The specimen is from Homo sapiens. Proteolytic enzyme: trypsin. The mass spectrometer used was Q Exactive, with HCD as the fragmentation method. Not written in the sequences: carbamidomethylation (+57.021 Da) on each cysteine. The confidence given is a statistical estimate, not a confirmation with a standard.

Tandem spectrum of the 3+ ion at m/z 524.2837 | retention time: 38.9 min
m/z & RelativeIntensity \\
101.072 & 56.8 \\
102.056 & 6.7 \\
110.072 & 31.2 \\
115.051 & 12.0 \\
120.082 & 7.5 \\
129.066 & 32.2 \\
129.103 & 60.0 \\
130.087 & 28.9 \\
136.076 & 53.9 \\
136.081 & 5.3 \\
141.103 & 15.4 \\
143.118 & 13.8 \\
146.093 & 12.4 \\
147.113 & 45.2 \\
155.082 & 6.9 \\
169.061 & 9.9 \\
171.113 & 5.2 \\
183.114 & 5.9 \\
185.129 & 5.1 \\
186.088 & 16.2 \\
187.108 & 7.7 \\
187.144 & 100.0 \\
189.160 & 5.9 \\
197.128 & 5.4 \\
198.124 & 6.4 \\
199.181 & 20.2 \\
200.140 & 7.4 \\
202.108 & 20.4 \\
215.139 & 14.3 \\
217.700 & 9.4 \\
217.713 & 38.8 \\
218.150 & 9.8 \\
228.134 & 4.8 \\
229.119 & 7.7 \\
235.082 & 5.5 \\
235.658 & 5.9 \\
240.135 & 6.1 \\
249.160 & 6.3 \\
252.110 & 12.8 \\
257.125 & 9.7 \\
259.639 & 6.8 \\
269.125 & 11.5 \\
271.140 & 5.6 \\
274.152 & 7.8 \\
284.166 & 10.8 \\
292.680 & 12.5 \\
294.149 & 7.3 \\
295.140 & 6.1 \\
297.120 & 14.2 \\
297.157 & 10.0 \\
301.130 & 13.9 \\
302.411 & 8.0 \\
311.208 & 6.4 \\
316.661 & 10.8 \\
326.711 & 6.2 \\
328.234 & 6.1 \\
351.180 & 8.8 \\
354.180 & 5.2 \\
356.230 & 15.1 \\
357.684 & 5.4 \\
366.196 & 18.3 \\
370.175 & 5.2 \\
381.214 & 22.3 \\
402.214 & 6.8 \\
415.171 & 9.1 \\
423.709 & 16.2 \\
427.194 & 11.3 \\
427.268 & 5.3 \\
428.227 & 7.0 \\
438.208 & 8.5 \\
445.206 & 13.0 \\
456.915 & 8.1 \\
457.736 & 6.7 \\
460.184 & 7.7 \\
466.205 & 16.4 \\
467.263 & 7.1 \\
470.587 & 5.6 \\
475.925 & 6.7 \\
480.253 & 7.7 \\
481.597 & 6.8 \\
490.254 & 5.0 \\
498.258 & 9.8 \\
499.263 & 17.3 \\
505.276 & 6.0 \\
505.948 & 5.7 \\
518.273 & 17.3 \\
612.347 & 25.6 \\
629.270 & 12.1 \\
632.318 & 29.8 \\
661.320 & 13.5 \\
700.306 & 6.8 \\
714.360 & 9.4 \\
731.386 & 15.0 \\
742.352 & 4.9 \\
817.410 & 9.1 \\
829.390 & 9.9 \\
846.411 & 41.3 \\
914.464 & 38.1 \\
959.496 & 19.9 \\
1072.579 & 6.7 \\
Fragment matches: y1 at 147.113; y2 at 218.150; y3 at 381.214; y4 at 518.273; y4^2+ at 259.639; y5 at 632.318; y5^2+ at 316.661; y6 at 731.386; y6^2+ at 366.196; y7 at 846.411; y7^2+ at 423.709; y8 at 959.496; y8^2+ at 480.253; y9 at 1072.579; y11^3+ at 481.597; b2 at 129.066; b3 at 257.125; b4 at 499.263; b5 at 612.347; y1-18 at 129.103; y1-17 at 130.087; y2-18 at 200.140; y6-17 at 714.360; y6-17^2+ at 357.684; y7-17 at 829.390; a2 at 101.072; int(VNH) at 351.180; int(NHY) at 415.171; int(GQK(+114.04)) at 428.227; int(DVNH) at 466.205; immonium H at 110.072; immonium Y at 136.076
Peptide call: AGQK(+114.04)LIDVNHYAK
Match confidence: 99%
Formula: C69H111N21O21
Calculated mass: 1569.8263 Da
Mass error: +1.9 ppm
Matched intensity: 47%
Cleavages seen: 11 of 12
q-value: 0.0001
Protein: Spectrin alpha chain, non-erythrocytic 1 (SPTAN1, Q13813)
Residues: 634-646
Species: Homo sapiens
Observed mass: 1569.829 Da
Residues whose order the peaks leave open: A1-G2